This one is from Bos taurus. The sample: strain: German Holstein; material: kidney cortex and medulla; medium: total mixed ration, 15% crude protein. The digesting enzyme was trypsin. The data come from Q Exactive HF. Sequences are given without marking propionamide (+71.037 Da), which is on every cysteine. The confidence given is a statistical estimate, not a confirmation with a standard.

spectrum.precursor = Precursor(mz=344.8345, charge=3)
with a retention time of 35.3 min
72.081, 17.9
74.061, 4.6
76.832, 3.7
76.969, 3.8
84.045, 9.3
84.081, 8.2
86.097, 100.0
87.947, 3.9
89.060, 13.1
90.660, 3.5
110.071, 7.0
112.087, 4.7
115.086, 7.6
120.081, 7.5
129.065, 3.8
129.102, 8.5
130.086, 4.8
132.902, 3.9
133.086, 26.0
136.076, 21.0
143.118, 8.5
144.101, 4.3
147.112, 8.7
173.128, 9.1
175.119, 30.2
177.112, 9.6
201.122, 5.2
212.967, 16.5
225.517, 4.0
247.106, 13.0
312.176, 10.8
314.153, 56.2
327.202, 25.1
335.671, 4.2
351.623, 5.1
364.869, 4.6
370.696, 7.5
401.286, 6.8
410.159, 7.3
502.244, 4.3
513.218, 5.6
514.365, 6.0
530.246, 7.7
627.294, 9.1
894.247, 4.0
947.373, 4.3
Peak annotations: 84.045 [Imm-E-H2O], 86.097 [Imm-L/I], 110.071 [Imm-H], 112.087 [Imm-R-NH3], 136.076 [Imm-Y], 175.119 [y1], 312.176 [y2], 314.153 [y4++], 370.696 [y5++], 513.218 [y3-NH3], 530.246 [y3], 627.294 [y4]
Proposed sequence: EYLPW[+31.9898]HR, probability 0.90
PTMs: dioxidation on W5
Explained intensity: 50%
Bond coverage: 5 of 6
Species: Bos taurus